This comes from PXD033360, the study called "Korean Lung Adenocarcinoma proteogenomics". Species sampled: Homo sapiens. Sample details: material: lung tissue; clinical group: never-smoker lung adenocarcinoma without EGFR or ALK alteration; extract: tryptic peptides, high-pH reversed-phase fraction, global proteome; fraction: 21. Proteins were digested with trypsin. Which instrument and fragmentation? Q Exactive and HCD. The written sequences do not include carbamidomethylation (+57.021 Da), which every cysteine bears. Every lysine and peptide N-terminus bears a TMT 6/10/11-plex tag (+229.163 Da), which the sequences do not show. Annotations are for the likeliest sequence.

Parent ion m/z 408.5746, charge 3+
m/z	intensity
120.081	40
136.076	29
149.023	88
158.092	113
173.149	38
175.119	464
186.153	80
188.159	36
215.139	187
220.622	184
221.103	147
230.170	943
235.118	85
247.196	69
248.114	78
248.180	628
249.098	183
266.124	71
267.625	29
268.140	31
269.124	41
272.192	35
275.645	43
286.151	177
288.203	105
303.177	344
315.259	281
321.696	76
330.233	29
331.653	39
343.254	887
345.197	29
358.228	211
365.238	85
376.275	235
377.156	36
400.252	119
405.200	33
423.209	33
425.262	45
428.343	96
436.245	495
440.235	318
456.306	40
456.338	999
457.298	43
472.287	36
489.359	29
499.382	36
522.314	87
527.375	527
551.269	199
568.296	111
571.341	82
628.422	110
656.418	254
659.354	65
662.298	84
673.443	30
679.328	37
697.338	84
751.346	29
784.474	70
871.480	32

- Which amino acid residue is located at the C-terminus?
  Arginine, symbol R.

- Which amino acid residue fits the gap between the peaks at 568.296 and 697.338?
  Gap 129.042: glutamate (E), residue mass 129.043.

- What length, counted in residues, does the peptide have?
  8 residues.

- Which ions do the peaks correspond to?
  175.119,y1 +R
303.177,y2 +Q
440.235,y3 +H
220.622,y3^2
568.296,y4 +Q
697.338,y5 +E
343.254,b1 +L
456.338,b2 +L
527.375,b3 +A
656.418,b4 +E
784.474,b5 +Q
158.092,y1-NH3
286.151,y2-NH3
423.209,y3-NH3
551.269,y4-NH3
679.328,y5-H2O
751.346,y6-NH3
315.259,a1
428.343,a2
499.382,a3
628.422,a4
266.124,internal-QH
230.170,whole tag

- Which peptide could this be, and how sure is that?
  LLAEQHQR
P(correct): 0.99
Runners-up: none found

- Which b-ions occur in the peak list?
  b1, b2, b3, b4 and b5.

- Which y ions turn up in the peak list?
  y1, y2, y3, y4 and y5.